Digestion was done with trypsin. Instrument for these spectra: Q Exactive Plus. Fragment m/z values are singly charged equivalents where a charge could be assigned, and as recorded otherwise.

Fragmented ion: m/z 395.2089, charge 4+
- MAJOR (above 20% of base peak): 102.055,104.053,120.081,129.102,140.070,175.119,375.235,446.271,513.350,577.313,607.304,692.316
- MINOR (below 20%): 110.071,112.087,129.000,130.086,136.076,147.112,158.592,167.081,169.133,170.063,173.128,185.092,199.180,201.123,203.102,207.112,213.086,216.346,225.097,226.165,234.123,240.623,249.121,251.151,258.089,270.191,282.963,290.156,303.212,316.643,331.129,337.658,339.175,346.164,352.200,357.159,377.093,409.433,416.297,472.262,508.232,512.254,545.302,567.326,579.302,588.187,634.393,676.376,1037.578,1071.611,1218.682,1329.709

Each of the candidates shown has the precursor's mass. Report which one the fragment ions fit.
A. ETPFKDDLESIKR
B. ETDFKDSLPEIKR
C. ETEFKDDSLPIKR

ETEFKDDSLPIKR, choice C.

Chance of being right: 0.99
Annotation: y(4) at 513.350, imm. F at 120.081, y(1) at 175.119, a(1) at 102.055, y(11)-H2O at 1329.709, y(10) at 1218.682, y(3) at 416.297, y(9) at 1071.611, y(8)(2+) at 472.262, b(2)-H2O at 213.086, a(2) at 203.102, imm. R-NH3 at 112.087, y(2) at 303.212